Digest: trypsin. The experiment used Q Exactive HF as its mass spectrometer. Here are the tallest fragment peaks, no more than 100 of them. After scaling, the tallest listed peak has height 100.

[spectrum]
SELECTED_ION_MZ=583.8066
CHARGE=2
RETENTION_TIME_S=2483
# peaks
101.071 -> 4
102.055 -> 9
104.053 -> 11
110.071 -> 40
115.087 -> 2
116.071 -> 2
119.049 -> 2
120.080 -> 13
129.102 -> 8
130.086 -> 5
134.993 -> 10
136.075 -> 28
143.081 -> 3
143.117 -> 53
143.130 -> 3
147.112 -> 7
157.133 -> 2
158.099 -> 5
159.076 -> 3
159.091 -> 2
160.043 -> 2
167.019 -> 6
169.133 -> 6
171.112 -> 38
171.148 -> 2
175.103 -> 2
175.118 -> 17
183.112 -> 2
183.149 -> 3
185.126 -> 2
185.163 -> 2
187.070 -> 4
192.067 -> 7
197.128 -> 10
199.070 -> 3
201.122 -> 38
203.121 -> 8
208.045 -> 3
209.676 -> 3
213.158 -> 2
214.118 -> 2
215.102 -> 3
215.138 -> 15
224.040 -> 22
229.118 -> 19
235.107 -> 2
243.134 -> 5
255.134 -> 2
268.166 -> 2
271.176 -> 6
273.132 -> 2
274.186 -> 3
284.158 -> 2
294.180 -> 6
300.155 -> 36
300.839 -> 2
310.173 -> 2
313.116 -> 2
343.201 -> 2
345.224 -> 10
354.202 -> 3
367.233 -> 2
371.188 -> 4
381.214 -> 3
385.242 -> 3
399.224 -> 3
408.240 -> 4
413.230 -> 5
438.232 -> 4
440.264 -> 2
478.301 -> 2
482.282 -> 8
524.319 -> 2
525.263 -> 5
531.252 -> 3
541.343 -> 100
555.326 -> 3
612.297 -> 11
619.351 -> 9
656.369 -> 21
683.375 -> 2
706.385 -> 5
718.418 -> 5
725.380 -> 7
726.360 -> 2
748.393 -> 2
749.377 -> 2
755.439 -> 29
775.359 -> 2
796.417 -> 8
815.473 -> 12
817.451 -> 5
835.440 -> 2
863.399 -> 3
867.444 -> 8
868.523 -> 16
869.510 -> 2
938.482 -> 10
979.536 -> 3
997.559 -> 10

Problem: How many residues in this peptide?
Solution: It has 12 residues.

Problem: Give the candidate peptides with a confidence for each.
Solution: DIAAAISSGSFK - 99%

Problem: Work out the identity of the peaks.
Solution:
m/z 120.080: immonium F
m/z 129.102: y1-H2O
m/z 130.086: y1-NH3
m/z 147.112: y1
m/z 201.122: a2
m/z 214.118: AAA internal
m/z 229.118: b2
m/z 294.180: y2
m/z 300.155: b3
m/z 371.188: b4
m/z 381.214: y3
m/z 438.232: y4
m/z 525.263: y5
m/z 612.297: y6
m/z 725.380: y7
m/z 796.417: y8
m/z 938.482: y10
Probably mixed in: GIEIVDPVAVR, charge 2, m/z 584.34; its peaks: b2 171.112, y1 175.118, y2 274.186, y3 345.224, y5 541.343, y6 656.369, y7 755.439, y8 868.523, y9 997.559